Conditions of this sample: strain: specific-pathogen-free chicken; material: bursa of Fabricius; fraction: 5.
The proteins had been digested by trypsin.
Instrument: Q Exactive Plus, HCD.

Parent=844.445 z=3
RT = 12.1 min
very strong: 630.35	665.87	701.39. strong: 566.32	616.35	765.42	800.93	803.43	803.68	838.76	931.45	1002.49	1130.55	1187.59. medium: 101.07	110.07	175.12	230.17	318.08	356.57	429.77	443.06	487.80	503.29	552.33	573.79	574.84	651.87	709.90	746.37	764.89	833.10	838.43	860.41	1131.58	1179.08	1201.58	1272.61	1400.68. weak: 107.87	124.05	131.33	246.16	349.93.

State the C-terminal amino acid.
Arginine (R)

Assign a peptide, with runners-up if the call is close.
  (+229.16)-AK(+229.16)AEGSEQAAQAANNESGIAR (0.99)

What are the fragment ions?
y1 175.12 | y2 246.16 | y5 503.29 | y7 746.37 | y8 860.41 | y9 931.45 | y10 1002.49 | y11 1130.55 | y12 1201.58 | y13 1272.61 | y14 1400.68 | b4(2+) 429.77 | b7(2+) 566.32 | b8(2+) 630.35 | b9(2+) 665.87 | b10(2+) 701.39 | b11(2+) 765.42 | b12(2+) 800.93 | prec-18(3+) 838.43 | prec-17(3+) 838.76 | immonium Q 101.07 | whole tag 230.17

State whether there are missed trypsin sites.
Count: 1. Location: after K2.

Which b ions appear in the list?
b4, b7, b8, b9, b10, b11 and b12.

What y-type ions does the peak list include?
y1, y2, y5, y7, y8, y9, y10, y11, y12, y13 and y14.